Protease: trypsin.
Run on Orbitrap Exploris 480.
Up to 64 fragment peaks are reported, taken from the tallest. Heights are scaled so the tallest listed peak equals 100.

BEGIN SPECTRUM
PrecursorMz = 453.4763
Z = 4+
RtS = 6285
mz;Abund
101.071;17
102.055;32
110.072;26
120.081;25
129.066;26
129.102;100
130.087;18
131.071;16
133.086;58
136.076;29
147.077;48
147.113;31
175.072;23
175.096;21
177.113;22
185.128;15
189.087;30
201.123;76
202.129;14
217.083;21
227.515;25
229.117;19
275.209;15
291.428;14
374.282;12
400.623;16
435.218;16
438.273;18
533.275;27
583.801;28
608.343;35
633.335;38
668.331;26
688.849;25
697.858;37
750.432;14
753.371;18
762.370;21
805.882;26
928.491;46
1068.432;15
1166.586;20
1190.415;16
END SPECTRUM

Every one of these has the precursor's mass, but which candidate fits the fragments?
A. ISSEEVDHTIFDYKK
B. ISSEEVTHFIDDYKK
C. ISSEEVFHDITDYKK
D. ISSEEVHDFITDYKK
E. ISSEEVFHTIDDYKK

B, that is, ISSEEVTHFIDDYKK. In terms of matched b and y ions, the counts are 10 for A, 13 for B, 10 for C, 10 for D and 11 for E.

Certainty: 99%
Assignments:
y1-H2O+: 129.10
b2+: 201.12
SS-CO internal: 147.08
y7+: 928.49
y10++: 633.34
y11++: 697.86
imm. E: 102.06
y1+: 147.11
SE-CO internal: 189.09
imm. Y: 136.08
y9++: 583.80
y8++: 533.28
y13++: 805.88
imm. H: 110.07
y5+: 668.33
imm. F: 120.08
y11-H2O++: 688.85
SS internal: 175.07
y12++: 762.37
SE internal: 217.08
y9+: 1166.59
EV internal: 229.12
y1-NH3+: 130.09
y12-H2O++: 753.37
y3+: 438.27
y2+: 275.21